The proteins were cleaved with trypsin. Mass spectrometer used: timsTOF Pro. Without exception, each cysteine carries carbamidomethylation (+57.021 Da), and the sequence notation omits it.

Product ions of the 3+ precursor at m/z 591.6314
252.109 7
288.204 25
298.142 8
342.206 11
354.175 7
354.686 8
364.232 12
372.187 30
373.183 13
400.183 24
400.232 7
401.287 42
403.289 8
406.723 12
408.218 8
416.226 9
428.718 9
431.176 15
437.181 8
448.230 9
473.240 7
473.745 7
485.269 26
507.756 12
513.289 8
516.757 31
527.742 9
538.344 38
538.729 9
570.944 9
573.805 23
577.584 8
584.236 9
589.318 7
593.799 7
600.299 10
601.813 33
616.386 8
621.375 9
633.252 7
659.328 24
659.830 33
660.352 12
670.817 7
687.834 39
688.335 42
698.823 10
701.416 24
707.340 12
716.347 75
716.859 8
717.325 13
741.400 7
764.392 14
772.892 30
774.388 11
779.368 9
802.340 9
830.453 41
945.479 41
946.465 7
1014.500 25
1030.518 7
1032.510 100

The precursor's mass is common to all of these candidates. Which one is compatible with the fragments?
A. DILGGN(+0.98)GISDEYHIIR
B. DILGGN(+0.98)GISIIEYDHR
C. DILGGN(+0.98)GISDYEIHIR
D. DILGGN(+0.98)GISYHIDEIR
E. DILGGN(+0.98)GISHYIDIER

Answer: A, DILGGN(+0.98)GISDEYHIIR.

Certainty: high
Assigned peaks:
| m/z | ion |
|---|---|
| 288.204 | y2 |
| 342.206 | b3 |
| 364.232 | HII internal |
| 401.287 | y3 |
| 406.723 | y6-H2O^2 |
| 473.240 | y7^2 |
| 473.745 | y7^2 13C |
| 507.756 | y8-H2O^2 |
| 516.757 | y8^2 |
| 538.344 | y4 |
| 601.813 | y10^2 |
| 659.328 | y11^2 |
| 659.830 | y11^2 13C |
| 687.834 | y12^2 |
| 688.335 | y12^2 13C |
| 701.416 | y5 |
| 707.340 | y13-H2O^2 |
| 716.347 | y13^2 |
| 772.892 | y14^2 |
| 830.453 | y6 |
| 945.479 | y7 |
| 1014.500 | y8-H2O |
| 1032.510 | y8 |